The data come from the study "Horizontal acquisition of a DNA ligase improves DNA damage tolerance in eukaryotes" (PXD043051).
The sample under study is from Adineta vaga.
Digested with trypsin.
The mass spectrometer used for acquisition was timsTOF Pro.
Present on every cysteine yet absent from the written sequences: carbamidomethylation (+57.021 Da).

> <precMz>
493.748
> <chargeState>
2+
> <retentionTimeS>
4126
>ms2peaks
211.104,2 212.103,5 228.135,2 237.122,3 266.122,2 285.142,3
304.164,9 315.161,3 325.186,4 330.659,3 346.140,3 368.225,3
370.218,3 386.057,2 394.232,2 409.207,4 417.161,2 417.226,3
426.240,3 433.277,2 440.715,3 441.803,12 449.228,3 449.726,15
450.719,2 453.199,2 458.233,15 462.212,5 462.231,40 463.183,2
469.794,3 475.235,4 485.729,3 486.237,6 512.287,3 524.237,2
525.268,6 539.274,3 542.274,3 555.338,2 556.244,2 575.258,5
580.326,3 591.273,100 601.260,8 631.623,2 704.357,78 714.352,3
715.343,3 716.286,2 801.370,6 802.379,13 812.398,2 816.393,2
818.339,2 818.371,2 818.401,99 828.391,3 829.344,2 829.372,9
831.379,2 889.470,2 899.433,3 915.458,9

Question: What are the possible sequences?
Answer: APNIESAER
Match confidence: 99%
Other possibilities: nothing close

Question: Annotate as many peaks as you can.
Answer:
y2	304.164
y4	462.231
y5	591.273
y6	704.357
y7	818.401
y8	915.458
y8++	458.233
b5	525.268
y7-NH3	801.370
y8-H2O++	449.228
internal PN	212.103
internal NI	228.135
internal PNI	325.186
internal ESAE	417.161

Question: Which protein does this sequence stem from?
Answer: Enolase (EDS130_LOCUS12950, A0A814E0L5, Adineta ricciae), residues 135 to 143; it is shared, with other genes numbering 5.

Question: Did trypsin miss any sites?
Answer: No missed sites.